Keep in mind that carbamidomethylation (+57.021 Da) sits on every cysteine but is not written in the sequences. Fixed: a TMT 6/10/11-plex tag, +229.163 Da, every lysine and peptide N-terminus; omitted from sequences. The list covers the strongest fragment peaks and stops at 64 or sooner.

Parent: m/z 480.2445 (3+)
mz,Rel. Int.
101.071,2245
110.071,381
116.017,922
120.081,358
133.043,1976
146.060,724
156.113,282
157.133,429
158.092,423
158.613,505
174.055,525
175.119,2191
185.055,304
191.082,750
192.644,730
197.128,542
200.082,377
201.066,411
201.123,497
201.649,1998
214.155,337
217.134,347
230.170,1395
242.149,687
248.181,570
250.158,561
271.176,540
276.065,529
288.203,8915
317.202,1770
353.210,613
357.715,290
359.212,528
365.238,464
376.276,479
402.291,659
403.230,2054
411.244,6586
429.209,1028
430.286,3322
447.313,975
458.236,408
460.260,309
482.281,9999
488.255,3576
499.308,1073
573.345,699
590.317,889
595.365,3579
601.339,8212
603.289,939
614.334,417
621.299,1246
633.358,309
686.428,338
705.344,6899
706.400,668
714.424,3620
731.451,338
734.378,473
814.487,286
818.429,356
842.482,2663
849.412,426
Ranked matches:
#1 SICDLW(+31.99)DLR [0.90]
Elemental formula: C59[13C]4H100N15[15N]O20S; Theoretical neutral mass: 1437.7125 Da; Intensity explained: 36%; Bonds covered: 8 of 8; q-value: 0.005; Protein's organism: Oceanidesulfovibrio marinus; Measured neutral mass: 1437.712 Da
Fragment matches: immonium C(cam) (133.043); y1-NH3+ (158.092); y1+ (175.119); tag ion (230.170); y2-NH3+ (271.176); y2+ (288.203); b1+ (317.202); a2+ (402.291); y3+ (403.230); b2+ (430.286); b3+ (590.317); y4-H2O+ (603.289); y4+ (621.299); b4+ (705.344); y5+ (734.378); b5+ (818.429); y6+ (849.412)

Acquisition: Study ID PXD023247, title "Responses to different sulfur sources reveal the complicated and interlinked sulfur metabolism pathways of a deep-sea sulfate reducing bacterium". Organism of origin: Oceanidesulfovibrio marinus. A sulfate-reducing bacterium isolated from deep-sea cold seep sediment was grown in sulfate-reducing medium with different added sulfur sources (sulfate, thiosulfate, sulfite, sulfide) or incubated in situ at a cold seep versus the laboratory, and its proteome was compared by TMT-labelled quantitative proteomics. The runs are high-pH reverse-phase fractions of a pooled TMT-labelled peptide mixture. The sample: run type: fraction series; strain: CS1; material: cells. Proteolytic enzyme: trypsin. Instrument and fragmentation method: Q Exactive Plus, HCD.